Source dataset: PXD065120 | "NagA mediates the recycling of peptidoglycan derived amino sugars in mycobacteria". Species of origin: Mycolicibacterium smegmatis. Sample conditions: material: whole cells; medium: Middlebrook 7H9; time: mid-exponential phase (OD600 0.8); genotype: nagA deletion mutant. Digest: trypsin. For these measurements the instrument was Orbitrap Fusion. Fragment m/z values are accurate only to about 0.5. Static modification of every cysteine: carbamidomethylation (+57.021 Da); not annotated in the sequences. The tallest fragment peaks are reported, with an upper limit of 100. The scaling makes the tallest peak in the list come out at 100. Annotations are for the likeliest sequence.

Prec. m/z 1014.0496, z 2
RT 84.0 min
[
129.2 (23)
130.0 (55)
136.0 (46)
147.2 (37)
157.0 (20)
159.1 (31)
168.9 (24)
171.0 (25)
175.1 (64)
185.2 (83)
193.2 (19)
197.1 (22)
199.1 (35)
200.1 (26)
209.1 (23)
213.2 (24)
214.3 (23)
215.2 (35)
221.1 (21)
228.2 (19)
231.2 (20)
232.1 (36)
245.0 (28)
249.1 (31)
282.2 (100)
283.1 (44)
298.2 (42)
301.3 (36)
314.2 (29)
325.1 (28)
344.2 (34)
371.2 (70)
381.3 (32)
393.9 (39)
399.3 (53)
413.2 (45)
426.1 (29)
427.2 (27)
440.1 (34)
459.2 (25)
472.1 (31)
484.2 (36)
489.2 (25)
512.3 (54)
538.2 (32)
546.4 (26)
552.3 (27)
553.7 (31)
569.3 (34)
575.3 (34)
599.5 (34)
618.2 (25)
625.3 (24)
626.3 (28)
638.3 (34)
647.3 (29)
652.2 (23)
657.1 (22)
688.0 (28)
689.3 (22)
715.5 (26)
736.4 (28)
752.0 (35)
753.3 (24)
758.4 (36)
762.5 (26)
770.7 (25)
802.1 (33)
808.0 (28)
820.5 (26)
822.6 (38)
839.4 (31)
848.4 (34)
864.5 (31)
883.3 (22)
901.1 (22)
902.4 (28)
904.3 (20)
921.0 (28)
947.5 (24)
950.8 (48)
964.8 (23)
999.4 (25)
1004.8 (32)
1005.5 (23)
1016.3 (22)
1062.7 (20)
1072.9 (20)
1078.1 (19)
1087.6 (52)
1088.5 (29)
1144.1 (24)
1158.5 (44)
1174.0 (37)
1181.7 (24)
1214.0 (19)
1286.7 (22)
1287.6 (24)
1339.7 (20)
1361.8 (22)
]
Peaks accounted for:
  136.0 Y immonium
  157.0 y1-H2O
  159.1 a2
  175.1 y1
  282.2 b3-H2O
  381.3 b4-H2O
  399.3 b4
  512.3 b5
  625.3 b6
  638.3 y5
  758.4 y13++
  822.6 y7
  864.5 y15++
  921.0 y16++
  964.8 y17++
  1004.8 prec-H2O++
  1087.6 y9
  1088.5 y9 13C
  1158.5 y10
  1287.6 y11
Top candidate: VSLVIIDEAHQAIAQTYR - almost certain, 99%
Calculated monoisotopic mass: 2026.0847 Da; Mass error: -0.0 ppm; Explained intensity: 25%; Backbone bonds with an ion: 12 of 17; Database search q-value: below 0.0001; From protein: Type III restriction enzyme (MSMEI_1204, I7F7X4); Position in protein: 293-310; Taxon: Mycolicibacterium smegmatis